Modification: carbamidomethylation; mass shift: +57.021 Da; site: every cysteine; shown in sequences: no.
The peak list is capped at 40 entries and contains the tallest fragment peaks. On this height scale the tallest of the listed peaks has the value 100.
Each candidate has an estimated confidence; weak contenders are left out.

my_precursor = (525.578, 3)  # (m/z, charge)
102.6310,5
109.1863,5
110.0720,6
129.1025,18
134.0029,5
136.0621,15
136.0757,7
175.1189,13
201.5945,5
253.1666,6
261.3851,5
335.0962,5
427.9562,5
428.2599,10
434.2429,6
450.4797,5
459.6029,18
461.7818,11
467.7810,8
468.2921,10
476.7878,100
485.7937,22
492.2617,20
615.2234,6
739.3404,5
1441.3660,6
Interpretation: no confident match
Observed mass: 1573.712 Da

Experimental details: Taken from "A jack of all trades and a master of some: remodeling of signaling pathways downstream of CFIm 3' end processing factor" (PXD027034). Organism(s): Homo sapiens. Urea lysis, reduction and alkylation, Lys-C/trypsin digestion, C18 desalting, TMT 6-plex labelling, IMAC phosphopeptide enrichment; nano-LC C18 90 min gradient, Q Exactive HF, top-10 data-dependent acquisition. Experimental condition: material: cultured cells (cell line). For these measurements the instrument was Q Exactive HF.